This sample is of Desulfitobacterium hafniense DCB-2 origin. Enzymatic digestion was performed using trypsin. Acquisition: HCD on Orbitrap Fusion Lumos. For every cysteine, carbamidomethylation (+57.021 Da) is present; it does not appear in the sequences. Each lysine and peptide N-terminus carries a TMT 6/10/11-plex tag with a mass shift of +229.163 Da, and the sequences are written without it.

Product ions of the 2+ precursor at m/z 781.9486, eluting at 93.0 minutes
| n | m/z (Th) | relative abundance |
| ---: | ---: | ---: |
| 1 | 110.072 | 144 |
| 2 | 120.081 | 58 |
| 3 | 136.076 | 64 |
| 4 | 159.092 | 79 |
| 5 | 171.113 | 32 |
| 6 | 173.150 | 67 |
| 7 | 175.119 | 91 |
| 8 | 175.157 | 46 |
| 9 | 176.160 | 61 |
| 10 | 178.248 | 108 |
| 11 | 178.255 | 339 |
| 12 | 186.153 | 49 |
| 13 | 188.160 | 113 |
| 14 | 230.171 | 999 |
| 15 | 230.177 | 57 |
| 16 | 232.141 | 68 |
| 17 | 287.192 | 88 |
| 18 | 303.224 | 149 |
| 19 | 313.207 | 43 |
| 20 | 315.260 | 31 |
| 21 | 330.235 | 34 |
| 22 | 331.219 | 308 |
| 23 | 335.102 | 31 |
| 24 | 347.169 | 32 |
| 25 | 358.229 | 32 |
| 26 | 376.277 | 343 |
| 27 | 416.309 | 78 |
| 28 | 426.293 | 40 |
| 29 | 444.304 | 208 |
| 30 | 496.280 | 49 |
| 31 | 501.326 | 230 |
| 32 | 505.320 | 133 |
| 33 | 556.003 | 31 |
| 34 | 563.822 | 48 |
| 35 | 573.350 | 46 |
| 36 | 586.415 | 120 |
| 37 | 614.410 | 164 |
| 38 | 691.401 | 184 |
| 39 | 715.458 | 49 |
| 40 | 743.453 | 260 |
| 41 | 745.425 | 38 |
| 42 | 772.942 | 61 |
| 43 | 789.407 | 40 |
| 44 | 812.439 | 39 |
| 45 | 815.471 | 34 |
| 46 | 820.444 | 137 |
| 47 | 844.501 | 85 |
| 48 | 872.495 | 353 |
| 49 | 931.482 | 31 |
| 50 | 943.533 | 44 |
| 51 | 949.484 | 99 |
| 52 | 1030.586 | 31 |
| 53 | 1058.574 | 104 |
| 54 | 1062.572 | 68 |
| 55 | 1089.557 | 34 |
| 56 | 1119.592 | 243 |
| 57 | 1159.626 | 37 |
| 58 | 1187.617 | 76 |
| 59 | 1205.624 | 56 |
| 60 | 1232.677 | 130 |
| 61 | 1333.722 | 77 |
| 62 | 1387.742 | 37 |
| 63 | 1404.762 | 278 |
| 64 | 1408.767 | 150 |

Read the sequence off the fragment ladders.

The precursor's neutral mass is 1561.883 Da, given m/z 781.9486 and charge 2+.

y ladder, starting at 19.018 for water plus a proton, read from the C-terminus:
y1 376.277: +357.259 = K(+229.16)
y2 505.320: +129.043 = E
y3 691.401: +186.081 = W
y4 820.444: +129.043 = E
y5 949.484: +129.040 = E
y6 1062.572: +113.088 = L/I
y7 1119.592: +57.020 = G
y8 1232.677: +113.085 = L/I
From the last y ion to the whole peptide (MH+): 330.21 = T with the terminal +229.16

In the b series, reading runs from the N-terminus and begins at a proton (1.007):
b1 331.219: +330.212 = T with the terminal +229.16
b2 444.304: +113.085 = L/I
b3 501.326: +57.022 = G
b4 614.410: +113.084 = L/I
b5 743.453: +129.043 = E
b6 872.495: +129.042 = E
b7 1058.574: +186.079 = W
b8 1187.617: +129.043 = E
Delta (MH+ - H2O - last b): 357.26 = K(+229.16)

Match: TIGLEEWEK, calculated mass 1561.876 Da. The steps do not tell L from I, so the letters chosen there are not shown by the ladders.

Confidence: 99%
Peaks accounted for:
159.09 W immonium
171.11 int(IG)
230.17 tag ion
303.22 a1
331.22 b1
376.28 y1
416.31 a2
426.29 b2-18
444.30 b2
501.33 b3
505.32 y2
586.42 a4
614.41 b4
691.40 y3
715.46 a5
743.45 b5
772.94 parent-18^2+
820.44 y4
844.50 a6
872.50 b6
931.48 y5-18
949.48 y5
1030.59 a7
1058.57 b7
1062.57 y6
1119.59 y7
1159.63 a8
1187.62 b8
1232.68 y8